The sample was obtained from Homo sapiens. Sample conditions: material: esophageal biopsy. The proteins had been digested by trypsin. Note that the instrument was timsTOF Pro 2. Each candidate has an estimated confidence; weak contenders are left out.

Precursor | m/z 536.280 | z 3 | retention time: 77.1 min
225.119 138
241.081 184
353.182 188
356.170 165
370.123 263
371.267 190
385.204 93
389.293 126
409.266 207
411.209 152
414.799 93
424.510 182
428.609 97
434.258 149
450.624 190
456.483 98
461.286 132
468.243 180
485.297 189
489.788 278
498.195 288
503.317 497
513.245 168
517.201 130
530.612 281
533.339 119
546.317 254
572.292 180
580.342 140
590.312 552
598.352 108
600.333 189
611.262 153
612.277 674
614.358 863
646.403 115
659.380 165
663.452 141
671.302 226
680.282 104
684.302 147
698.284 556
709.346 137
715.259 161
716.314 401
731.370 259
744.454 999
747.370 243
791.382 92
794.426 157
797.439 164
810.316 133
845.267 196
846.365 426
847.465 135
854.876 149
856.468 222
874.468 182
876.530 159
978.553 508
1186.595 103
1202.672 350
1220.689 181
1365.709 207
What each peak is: 503.32 is y4; 744.45 is y6; 978.55 is y8; 489.79 is y8++; 546.32 is y9++; 1220.69 is y10; 716.31 is b6; 371.27 is y3-NH3; 614.36 is y5-NH3; 1202.67 is y10-H2O; 731.37 is y12-NH3++; 241.08 is b2-NH3; 370.12 is b3-NH3; 611.26 is b5-H2O; 846.37 is b7-NH3; 530.61 is p-NH3+++
Proposed peptide: QEEELSFLQDKLK - high
Molecular formula: C71H115N17O25
Monoisotopic mass: 1605.8250 Da
Explained intensity: 41%
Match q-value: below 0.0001
Observed mass: 1605.818 Da